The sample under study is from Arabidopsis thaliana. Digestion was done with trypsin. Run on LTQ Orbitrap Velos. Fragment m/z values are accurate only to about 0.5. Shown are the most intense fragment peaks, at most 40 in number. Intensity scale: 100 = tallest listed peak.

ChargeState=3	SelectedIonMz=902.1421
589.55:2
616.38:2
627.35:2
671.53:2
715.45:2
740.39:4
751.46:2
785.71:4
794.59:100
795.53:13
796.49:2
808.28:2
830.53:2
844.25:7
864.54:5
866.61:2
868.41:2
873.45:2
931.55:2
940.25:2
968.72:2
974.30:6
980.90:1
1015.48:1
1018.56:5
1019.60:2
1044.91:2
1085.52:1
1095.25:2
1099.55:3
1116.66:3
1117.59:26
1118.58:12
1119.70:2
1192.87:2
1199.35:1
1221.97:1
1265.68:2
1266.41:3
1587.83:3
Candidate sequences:
1. [Acetyl]-LDDGTTLFLVPPSDFLTDVLQVTR	doubtful
Neutral mass: 2703.404 Da
Peak annotations: 616.38 = y5, 715.45 = y6, 740.39 = b7-H2O, 794.59 = y14(2+), 830.53 = y7, 844.25 = y15(2+), 931.55 = y8, 974.30 = y17(2+), 1018.56 = b9, 1019.60 = b9+i, 1044.91 = b19(2+), 1099.55 = b10-H2O, 1117.59 = b10, 1118.58 = b10+i, 1265.68 = b23(2+), 1587.83 = y14